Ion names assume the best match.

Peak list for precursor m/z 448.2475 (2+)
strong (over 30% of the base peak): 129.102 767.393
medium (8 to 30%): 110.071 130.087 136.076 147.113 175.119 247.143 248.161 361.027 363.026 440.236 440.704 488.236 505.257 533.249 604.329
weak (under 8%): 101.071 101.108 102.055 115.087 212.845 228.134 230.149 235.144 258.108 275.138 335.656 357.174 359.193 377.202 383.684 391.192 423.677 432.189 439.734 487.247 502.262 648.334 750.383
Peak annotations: 101.071 = Q immonium, 101.108 = a1, 102.055 = E immonium, 129.102 = y1-H2O, 130.087 = y1-NH3, 136.076 = Y immonium, 147.113 = y1, 228.134 = int VQ, 230.149 = y2-H2O, 248.161 = y2, 258.108 = int QE, 275.138 = b2-NH3, 357.174 = int VQE, 359.193 = y3-H2O, 377.202 = y3, 439.734 = precursor-NH3^2+, 487.247 = y4-H2O, 488.236 = y4-NH3, 502.262 = b4-NH3, 505.257 = y4, 604.329 = y5, 648.334 = b5, 767.393 = y6
Suggested sequence: KYVQETK (near certain)
Modified residues: none; Molecular formula: C40H66N10O13; Theoretical neutral mass: 894.4811 Da; Precursor error: -0.7 ppm; Matched intensity: 68%; Cleavages seen: 6 of 6; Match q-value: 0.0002; Protein match: Transport and Golgi organization protein 1 homolog (Mia3, Q8BI84); Residues: 1273-1279; Organism: Mus musculus; Measured neutral mass: 894.480 Da

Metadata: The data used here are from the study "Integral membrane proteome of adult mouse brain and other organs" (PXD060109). Species: Mus musculus. Sample details: genotype: wild type; material: intestine; extract: integral membrane fraction (carbonate-extracted); time: adult. The protein sample was treated with trypsin for digestion.